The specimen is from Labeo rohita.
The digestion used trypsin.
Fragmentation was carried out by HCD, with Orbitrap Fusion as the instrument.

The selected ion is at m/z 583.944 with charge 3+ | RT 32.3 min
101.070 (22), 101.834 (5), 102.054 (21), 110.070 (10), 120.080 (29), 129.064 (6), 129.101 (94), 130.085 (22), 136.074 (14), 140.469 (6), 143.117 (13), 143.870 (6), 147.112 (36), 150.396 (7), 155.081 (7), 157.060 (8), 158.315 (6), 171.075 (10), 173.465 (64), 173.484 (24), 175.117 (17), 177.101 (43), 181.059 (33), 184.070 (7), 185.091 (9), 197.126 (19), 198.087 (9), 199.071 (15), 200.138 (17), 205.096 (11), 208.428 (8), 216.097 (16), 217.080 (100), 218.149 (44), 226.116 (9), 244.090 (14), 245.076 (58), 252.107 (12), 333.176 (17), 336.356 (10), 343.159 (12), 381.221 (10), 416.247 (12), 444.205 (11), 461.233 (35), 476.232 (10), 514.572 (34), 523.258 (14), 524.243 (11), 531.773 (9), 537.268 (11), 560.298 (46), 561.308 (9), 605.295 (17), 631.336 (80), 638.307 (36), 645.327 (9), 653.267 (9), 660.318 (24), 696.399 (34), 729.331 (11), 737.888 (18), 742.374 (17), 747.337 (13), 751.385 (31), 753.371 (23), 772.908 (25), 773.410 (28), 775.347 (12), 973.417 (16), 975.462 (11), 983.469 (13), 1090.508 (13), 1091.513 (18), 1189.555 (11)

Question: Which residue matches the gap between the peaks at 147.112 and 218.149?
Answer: The interval measures 71.037 and matches alanine (A), residue mass 71.037.

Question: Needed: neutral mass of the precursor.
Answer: 1748.810 Da, i.e. (m/z − 1.00728) × 3.

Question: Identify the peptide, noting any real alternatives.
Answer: DESTKVDESQAVQDAK
Estimated confidence: 99%
Competing matches: n/a

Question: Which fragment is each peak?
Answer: y1 147.112 | y2 218.149 | y3 333.176 | y4 461.233 | y5 560.298 | y6 631.336 | y9 975.462 | y10 1090.508 | y11 1189.555 | y14++ 753.371 | b2 245.076 | b6 660.318 | b7 775.347 | y1-H2O 129.101 | y1-NH3 130.085 | y2-H2O 200.138 | y4-NH3 444.205 | y7-NH3 742.374 | b9-H2O 973.417 | a2 217.080 | int VQD 343.159 | int STKV 416.247 | Q immonium 101.070 | E immonium 102.054 | y10 isotope 1091.513

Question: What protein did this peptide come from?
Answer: Annexin (ROHU_022198, A0A498M537), residues 163 to 178.